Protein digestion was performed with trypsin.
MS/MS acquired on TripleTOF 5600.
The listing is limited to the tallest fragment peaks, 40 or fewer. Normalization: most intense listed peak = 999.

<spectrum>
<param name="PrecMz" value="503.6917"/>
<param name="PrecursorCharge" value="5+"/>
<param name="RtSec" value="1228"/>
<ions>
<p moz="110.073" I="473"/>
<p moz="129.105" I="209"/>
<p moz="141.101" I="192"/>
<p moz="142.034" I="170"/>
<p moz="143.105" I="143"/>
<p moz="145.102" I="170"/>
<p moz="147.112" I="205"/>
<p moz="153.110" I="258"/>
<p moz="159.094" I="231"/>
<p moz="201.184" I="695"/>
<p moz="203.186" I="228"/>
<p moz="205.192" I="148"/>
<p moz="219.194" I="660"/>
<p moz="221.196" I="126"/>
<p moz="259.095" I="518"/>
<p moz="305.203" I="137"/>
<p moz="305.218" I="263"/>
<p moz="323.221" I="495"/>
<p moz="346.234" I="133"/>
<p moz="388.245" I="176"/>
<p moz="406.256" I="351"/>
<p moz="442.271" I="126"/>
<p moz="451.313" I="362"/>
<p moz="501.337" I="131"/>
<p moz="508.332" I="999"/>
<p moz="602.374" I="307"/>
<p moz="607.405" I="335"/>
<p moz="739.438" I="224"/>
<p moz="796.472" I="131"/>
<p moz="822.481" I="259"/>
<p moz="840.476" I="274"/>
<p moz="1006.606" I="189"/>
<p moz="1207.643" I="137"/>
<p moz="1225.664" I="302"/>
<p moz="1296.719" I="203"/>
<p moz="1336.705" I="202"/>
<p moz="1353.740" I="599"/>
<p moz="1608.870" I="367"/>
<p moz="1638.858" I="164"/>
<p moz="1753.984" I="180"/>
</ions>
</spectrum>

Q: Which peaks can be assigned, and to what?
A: imm H 110.073; b1 406.256; y1 451.313; y2 508.332; b3 602.374; y3 607.405; b4 739.438; b5-H2O 822.481; b5 840.476; b7-H2O 1006.606; b9-H2O 1207.643; b9 1225.664; b10 1296.719; b11-NH3 1336.705; b11 1353.740; b14 1638.858

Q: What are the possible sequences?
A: [iTRAQ8plex]-TPVHTIASNAGVEGAVVVGK[iTRAQ8plex] - confident

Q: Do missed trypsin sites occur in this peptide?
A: No, none.

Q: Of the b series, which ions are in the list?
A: b1, b3, b4, b5, b9, b10, b11 and b14.

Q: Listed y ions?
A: y1, y2 and y3.